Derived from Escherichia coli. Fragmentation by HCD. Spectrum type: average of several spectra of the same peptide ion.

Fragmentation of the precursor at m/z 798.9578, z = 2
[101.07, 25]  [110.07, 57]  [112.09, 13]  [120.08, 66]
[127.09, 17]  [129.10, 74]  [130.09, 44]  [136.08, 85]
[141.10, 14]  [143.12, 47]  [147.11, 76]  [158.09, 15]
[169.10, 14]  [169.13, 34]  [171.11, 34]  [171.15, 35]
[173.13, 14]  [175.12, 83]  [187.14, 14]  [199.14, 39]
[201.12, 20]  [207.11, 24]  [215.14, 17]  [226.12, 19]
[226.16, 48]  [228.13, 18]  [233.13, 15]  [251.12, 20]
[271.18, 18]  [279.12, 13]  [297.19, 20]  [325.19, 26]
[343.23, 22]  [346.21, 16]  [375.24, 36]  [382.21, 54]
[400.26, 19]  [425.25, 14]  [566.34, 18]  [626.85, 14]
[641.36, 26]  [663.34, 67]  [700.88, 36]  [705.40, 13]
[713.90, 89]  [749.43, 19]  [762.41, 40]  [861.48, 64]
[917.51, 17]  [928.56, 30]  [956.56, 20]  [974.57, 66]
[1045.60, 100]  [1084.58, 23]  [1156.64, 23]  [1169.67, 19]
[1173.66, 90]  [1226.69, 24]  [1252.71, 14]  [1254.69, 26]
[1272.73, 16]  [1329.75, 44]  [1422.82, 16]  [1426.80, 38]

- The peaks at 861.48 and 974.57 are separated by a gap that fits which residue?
  The separation is 113.09, consistent with leucine or isoleucine (L/I) at residue mass 113.08.

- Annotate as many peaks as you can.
  169.10: y(1)+ +K-[Cation:Na]; 663.34: y(7)+; 762.41: y(8)+ +V; 861.48: y(9)+ +V; 974.57: y(10)+ +L; 1045.60: y(11)+ +A; 1173.66: y(12)+ +Q; 1272.73: y(13)+ +V; 1426.80: y(15)+ +PG; 713.90: y(15)++; 749.43: y(16)++ +A; 171.11: b(2)+ +VA; 325.19: b(4)+ +PG; 1329.75: b(15)+; 956.56: y(10)-H2O+; 1156.64: y(12)-NH3+; 705.40: y(15)-NH3++; 143.12: a(2)+; 297.19: a(4)+; 226.12: internal-APG; 382.21: internal-PGVQ; 566.34: internal-PGVQAL; 101.07: Imm-Q

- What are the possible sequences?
  VAPGVQALVVPGSGPVK with a sodium ion in place of a proton (+21.982 Da) (unlocalised)
How sure: secure
Close rivals: none

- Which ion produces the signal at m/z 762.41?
  The peak at m/z 762.41 belongs to y(8)+, i.e. the last 8 residues (VPGSGPVK), charge 1+.